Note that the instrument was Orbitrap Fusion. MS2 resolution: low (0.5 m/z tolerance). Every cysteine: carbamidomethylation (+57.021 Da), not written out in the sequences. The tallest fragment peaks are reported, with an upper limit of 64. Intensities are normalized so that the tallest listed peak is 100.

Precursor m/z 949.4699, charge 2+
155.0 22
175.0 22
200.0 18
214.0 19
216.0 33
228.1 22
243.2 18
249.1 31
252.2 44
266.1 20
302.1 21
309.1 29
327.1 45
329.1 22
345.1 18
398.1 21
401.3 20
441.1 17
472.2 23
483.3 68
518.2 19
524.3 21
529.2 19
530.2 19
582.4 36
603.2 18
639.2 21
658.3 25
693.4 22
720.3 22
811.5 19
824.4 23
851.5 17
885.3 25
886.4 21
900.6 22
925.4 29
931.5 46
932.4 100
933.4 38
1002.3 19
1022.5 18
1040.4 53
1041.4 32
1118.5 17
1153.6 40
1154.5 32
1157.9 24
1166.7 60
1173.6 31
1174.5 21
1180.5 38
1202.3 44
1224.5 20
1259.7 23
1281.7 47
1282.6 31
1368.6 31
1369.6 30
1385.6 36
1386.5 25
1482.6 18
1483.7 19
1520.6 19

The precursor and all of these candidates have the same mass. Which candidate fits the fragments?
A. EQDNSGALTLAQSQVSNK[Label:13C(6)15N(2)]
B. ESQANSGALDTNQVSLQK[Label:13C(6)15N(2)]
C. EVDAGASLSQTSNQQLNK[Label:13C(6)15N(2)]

Candidate B. Tally of matched b and y ions: 2 for A, 14 for B and 4 for C.

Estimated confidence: very high
Fragment assignments: 483.3 [y4] | 1040.4 [y9] | 1281.7 [y12] | 327.1 [b3-H2O] | 1153.6 [y10] | 582.4 [y5] | 1154.5 [y10 iso1] | 1041.4 [y9 iso1] | 1282.6 [y12 iso1] | 1368.6 [y13] | 1369.6 [y13 iso1] | 925.4 [y8] | 824.4 [y7] | 693.4 [y6-NH3] | 155.0 [y1] | 398.1 [b4-H2O] | 266.1 [y2-NH3] | 1224.5 [y11] | 1483.7 [y14 iso1] | 530.2 [b5] | 1482.6 [y14] | 1022.5 [y9-H2O] | 345.1 [b3]